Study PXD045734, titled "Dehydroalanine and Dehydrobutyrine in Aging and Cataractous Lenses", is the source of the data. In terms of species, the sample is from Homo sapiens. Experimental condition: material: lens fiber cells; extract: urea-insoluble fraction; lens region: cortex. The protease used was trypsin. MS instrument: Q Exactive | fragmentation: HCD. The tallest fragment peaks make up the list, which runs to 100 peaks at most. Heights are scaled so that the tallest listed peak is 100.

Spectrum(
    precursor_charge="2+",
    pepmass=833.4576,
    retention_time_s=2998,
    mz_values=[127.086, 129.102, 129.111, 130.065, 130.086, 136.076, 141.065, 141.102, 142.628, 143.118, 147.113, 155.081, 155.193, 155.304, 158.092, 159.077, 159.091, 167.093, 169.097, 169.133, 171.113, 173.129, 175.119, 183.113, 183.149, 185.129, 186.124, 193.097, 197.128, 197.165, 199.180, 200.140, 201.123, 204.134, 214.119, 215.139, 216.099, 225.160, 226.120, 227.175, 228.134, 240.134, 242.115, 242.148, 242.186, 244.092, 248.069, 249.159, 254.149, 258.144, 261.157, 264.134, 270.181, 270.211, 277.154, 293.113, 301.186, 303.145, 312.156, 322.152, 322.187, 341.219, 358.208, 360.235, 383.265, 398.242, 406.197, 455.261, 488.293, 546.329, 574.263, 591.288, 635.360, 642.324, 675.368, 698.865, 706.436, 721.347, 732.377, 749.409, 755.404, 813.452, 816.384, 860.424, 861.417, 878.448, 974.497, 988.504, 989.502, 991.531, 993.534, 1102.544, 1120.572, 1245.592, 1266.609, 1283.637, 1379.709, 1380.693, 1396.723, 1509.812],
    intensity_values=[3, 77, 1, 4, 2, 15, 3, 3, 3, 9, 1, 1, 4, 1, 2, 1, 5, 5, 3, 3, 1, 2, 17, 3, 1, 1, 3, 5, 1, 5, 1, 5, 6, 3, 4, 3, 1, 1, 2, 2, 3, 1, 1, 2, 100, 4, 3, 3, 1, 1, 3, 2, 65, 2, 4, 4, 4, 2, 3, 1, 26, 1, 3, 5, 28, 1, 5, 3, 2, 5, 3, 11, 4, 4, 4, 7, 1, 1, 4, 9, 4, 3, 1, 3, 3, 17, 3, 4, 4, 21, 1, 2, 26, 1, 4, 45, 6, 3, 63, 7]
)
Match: (+57.02)-VILYELENFQGKR (confidence 0.85)
Elemental formula: C76H120N20O22; Calculated mass: 1664.8886 Da; Mass error: +7.2 ppm; Matched intensity: 73%; Backbone bonds with an ion: 11 of 12; Protein match: Beta-crystallin B3 (CRYBB3, P26998); Residues: 26-38; Species: Homo sapiens; Neutral mass: 1664.901 Da; Stretches of unproven order: G11-K12
Assignments: a1 = 129.102 | Y immonium = 136.076 | y1-NH3 = 158.092 | y1 = 175.119 | internal GK = 186.124 | internal IL-CO = 199.180 | internal EN-CO = 216.099 | internal IL = 227.175 | a2 = 242.186 | internal EN = 244.092 | internal LY-CO = 249.159 | b2 = 270.181 | internal LY = 277.154 | internal YE = 293.113 | y3 = 360.235 | b3 = 383.265 | internal LYE = 406.197 | y4 = 488.293 | b4 = 546.329 | y5 = 635.360 | y10++ = 642.324 | b5 = 675.368 | y11++ = 698.865 | y6-NH3 = 732.377 | y6 = 749.409 | y12++ = 755.404 | y7-NH3 = 861.417 | y7 = 878.448 | y8-NH3 = 974.497 | y8 = 991.531 | y9 = 1120.572 | y10-NH3 = 1266.609 | y10 = 1283.637 | y11 = 1396.723 | y12 = 1509.812